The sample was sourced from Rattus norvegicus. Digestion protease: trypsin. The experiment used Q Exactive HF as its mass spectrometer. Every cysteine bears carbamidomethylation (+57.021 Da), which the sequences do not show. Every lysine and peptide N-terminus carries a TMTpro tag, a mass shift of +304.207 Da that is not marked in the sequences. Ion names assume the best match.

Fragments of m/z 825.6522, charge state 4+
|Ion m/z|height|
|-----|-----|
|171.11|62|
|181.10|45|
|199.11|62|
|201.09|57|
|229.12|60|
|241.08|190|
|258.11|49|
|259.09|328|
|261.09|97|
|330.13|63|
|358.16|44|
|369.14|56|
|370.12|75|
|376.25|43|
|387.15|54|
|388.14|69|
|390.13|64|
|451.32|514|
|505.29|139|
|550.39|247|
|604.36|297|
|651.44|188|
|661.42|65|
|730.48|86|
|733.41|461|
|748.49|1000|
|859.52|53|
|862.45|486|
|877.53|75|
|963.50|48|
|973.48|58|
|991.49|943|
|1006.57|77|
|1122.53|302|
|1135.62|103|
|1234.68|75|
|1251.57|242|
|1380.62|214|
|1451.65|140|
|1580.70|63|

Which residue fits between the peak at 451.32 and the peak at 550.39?
For a gap of 99.07, the match is valine (V), with residue mass 99.07.

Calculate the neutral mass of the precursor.
3298.580 Da, calculated as (m/z − 1.00728) × 4.

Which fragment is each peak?
y1 +K: 451.32
y2 +V: 550.39
y3 +T: 651.44
y4 +P: 748.49
y5 +E: 877.53
y6 +E: 1006.57
y7 +E: 1135.62
y8 +V: 1234.68
b1 +A: 376.25
b2 +E: 505.29
b3 +V: 604.36
b4 +E: 733.41
b5 +E: 862.45
b6 +E: 991.49
b7 +M: 1122.53
b8 +E: 1251.57
b9 +E: 1380.62
b10 +A: 1451.65
b11 +E: 1580.70
y4-H2O: 730.48
y5-H2O: 859.52
b6-H2O: 973.48
a6: 963.50
internal PT-CO: 171.11
internal PT-H2O: 181.10
internal PT: 199.11
internal EA: 201.09
internal EV: 229.12
internal EE-H2O: 241.08
internal EQ: 258.11
internal EE: 259.09
internal EM: 261.09
internal EEA: 330.13
internal EVE: 358.16
internal EEQ-H2O: 369.14
internal EEE-H2O: 370.12
internal EEQ: 387.15
internal EEE: 388.14
internal EEM: 390.13

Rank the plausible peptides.
AEVEEEMEEAEEEQVVEEEPTVK [near certain]

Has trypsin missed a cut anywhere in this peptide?
There are none.

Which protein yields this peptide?
Nucleolar protein 58 (Nop58, Q9QZ86), residues 468 to 490.